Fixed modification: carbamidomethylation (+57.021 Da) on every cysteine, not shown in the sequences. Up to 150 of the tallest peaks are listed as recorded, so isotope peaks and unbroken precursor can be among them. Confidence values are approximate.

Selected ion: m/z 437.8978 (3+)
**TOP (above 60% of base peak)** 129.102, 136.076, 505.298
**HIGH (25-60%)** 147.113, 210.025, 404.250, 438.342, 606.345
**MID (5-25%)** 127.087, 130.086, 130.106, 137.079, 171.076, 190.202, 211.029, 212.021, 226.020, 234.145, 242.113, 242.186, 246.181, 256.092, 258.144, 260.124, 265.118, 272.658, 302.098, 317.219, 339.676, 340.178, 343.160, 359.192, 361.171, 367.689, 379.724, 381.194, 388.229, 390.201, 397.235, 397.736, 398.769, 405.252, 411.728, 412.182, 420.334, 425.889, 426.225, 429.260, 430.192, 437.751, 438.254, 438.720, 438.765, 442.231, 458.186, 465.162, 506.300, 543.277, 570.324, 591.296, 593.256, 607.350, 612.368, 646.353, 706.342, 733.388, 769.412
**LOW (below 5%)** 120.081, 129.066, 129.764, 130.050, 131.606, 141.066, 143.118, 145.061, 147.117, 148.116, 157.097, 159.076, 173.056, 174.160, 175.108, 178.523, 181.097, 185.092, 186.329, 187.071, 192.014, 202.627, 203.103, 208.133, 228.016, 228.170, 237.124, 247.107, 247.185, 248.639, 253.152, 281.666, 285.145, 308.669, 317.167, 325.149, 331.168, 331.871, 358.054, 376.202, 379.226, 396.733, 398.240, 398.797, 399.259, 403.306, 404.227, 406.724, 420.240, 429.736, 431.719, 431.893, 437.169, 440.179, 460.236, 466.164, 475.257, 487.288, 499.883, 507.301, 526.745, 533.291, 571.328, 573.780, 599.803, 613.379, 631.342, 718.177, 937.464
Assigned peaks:
  129.102 y1-18
  130.086 y1-17
  136.076 immonium Y
  137.079 immonium Y+i
  147.113 y1
  148.116 y1+i
  202.627 y4^2
  228.170 y2-18
  242.113 int TSA-18
  242.186 b2
  246.181 y2
  247.185 y2+i
  253.152 y5^2
  258.144 int SAV
  260.124 int TSA
  302.098 int N(+0.98)GE
  317.219 y3
  359.192 int TSAV
  361.171 int TTSA
  376.202 y7-18^2
  404.250 y4
  405.252 y4+i
  430.192 int KN(+0.98)GE
  431.893 p-18^3
  465.162 int N(+0.98)GEY
  466.164 int N(+0.98)GEY+i
  487.288 y5-18
  505.298 y5
  506.300 y5+i
  507.301 y5+2i
  526.745 y10-18^2
  543.277 b5
  599.803 y11^2
  606.345 y6
  607.350 y6+i
  706.342 b6
  769.412 y7
  937.464 y9-18
Likeliest peptide: LKN(+0.98)GEYTTSAVK
Confidence: 95%
Modifications: deamidation on N3 | Precursor mass error: -0.2 ppm | Share of listed intensity explained: 53% | Backbone bonds with an ion: 9 of 11 | Residues whose order the peaks leave open: N3-E5

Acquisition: Digestion was done with trypsin. Mass spectrometer: Q Exactive HF.